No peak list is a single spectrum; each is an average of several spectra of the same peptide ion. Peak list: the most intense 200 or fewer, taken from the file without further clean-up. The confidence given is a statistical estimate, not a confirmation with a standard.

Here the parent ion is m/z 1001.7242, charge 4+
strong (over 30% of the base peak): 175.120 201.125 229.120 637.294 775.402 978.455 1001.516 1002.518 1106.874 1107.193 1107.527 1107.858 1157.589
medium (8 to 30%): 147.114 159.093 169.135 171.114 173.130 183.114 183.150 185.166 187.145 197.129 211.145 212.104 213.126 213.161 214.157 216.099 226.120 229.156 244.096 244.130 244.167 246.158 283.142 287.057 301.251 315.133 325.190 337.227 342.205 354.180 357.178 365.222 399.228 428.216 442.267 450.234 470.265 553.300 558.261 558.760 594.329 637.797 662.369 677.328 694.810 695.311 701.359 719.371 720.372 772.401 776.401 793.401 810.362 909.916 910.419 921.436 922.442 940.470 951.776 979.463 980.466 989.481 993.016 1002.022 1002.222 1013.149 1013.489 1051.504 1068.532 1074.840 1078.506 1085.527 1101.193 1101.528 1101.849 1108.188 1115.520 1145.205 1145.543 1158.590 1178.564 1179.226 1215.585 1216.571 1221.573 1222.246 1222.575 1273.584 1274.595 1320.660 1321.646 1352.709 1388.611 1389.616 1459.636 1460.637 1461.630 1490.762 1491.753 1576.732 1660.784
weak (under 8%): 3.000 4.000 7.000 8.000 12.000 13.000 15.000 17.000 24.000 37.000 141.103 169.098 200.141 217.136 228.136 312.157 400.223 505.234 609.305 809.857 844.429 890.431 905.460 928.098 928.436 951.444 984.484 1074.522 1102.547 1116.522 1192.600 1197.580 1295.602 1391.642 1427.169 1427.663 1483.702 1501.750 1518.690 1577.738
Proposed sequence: DLLGATNPAN[Deamidated]ALAGTLRADYADSLTEN[Deamidated]GTHGSDSVESAAR, probability 50% or DLLGATN[Deamidated]PANALAGTLRADYADSLTEN[Deamidated]GTHGSDSVESAAR, probability 40%
Protein: Nucleoside diphosphate kinase (ndk, P0A763); Protein positions: 88-127; Species: Escherichia coli
Assigned peaks, taking the likeliest candidate: y1 = 175.120 | y2 = 246.158 | y7 = 719.371 | y9 = 921.436 | y10 = 978.455 | y11 = 1115.520 | y11 2+ = 558.261 | y12 = 1216.571 | y13 = 1273.584 | y13 2+ = 637.294 | y14 = 1388.611 | y14 2+ = 694.810 | y16 2+ = 809.857 | y18 2+ = 909.916 | y28 3+ = 951.444 | y32 3+ = 1074.840 | y33 3+ = 1107.193 | y34 3+ = 1145.205 | y37 3+ = 1221.573 | b2 = 229.120 | b3 = 342.205 | b4 = 399.228 | b5 = 470.265 | y7-H2O = 701.359 | b6-H2O = 553.300 | a2 = 201.125 | a5 = 442.267 | internal NPA = 283.142 | y11 2+ isotope = 558.760 | y13 2+ isotope = 637.797 | y14 2+ isotope = 695.311 | y7 isotope = 720.372 | y16 2+ isotope = 810.362 | y18 2+ isotope = 910.419 | y9 isotope = 922.442 | y28 3+ isotope = 951.776 | y10 isotope = 979.463 | y10 2nd isotope = 980.466 | y33 3+ isotope = 1107.527 | y33 3+ 2nd isotope = 1107.858 | y33 3+ 3rd isotope = 1108.188 | y11 isotope = 1116.522 | y34 3+ isotope = 1145.543 | y13 isotope = 1274.595 | y14 isotope = 1389.616

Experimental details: Sample from Escherichia coli. Peptide fragmentation: HCD.